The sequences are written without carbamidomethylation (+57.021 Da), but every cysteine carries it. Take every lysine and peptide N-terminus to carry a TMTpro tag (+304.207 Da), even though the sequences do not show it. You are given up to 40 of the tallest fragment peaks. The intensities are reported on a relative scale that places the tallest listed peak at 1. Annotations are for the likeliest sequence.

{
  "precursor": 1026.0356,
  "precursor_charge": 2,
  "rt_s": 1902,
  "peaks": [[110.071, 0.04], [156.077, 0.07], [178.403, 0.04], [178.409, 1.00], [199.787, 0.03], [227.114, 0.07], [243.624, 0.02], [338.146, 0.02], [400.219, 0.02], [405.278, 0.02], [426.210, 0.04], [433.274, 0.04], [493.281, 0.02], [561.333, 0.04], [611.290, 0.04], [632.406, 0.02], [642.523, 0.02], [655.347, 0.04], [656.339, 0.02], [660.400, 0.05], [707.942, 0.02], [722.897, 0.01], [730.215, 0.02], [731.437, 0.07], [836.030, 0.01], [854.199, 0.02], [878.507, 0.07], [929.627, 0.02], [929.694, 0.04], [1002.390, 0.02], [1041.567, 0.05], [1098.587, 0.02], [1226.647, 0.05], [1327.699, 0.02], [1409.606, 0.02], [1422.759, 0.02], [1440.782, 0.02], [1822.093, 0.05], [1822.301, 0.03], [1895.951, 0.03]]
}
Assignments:
y_1: 156.077
y_2: 227.114
y_4: 426.210
y_6: 611.290
b_1: 433.274
b_2: 561.333
b_3: 660.400
b_4: 731.437
b_5: 878.507
b_6: 1041.567
b_7: 1098.587
b_8: 1226.647
b_9: 1327.699
b_10: 1440.782
y_3-NH3: 338.146
b_10-H2O: 1422.759
a_1: 405.278
a_3: 632.406
internal GQTL: 400.219
imm. H: 110.071
Ranking:
- QQVAFYGQTLGQAQAH (0.99)
Modified residues: only the fixed ones
Formula: C85[13C]7H140N24[15N]2O27
Monoisotopic mass: 2050.0557 Da
Error: +0.5 ppm
Cleavages seen: 13 of 15
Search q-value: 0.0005
Source protein: Far upstream element-binding protein 3 (FUBP3, Q96I24)
Location: 553-568
Neutral mass: 2050.057 Da
Specificity: one end was not made by the enzyme
Residues the ladder does not order: G11-Q12, A13-Q14

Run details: The biological material was derived from Homo sapiens. Experimental condition: strain: HCT116; material: cell lysate; extract: soluble fraction after 48-58 °C heat gradient; multiplexed treatments: water control, O-acetyl-ADP-ribose, ADP-ribose, nicotinamide, NAD, AMP (1 mM each). Peptides were produced with trypsin as the protease. Fragmentation was carried out by HCD, with Orbitrap Fusion Lumos as the instrument.